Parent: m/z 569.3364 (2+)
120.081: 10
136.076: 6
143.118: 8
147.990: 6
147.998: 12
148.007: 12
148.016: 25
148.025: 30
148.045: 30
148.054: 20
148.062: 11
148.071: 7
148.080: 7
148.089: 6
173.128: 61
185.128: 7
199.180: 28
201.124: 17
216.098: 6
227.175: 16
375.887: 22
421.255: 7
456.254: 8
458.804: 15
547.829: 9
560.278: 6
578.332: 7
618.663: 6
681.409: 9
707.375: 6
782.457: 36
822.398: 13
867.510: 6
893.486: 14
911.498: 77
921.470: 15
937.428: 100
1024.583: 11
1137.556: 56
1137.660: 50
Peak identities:
| m/z | ion |
|---|---|
| 185.13 | y1 |
| 421.26 | y3 |
| 681.41 | y5 |
| 782.46 | y6 |
| 911.50 | y7 |
| 456.25 | y7++ |
| 1024.58 | y8 |
| 227.18 | b2 |
| 893.49 | y7-H2O |
| 199.18 | a2 |
| 1137.66 | prec |
| 120.08 | immonium F |
Potential peptides:
#1 LLETLFVHR[Label:13C(6)15N(4)] (prob. 0.99)
Modified residues: a heavy SILAC label on R9
Share of listed intensity explained: 34%
Bond coverage: 6 of 8
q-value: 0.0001
Taxon: Homo sapiens
Neutral mass: 1136.658 Da

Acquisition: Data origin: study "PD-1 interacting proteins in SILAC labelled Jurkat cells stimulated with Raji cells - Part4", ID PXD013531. Sampled organism(s): Homo sapiens. The study identifies proteins that interact with PD-1 in Jurkat T cells expressing Twin-Strep-tagged PD-1 after contact with SILAC heavy-labelled Raji B cells, expressing or lacking PD-L1, that present the superantigen SEE. Cells were analysed before stimulation and after 2 min of stimulation, in three independent replicates. Sample details: strain: Jurkat T cells with heavy-labelled Raji B cells; material: PD-1-OST affinity-purified complexes from cell lysate; extract: Strep-Tactin affinity purification. Proteolysis: trypsin. The instrument was Orbitrap Fusion Lumos. Multiply charged fragments may be listed at their singly charged m/z, since the data were charge-deconvoluted.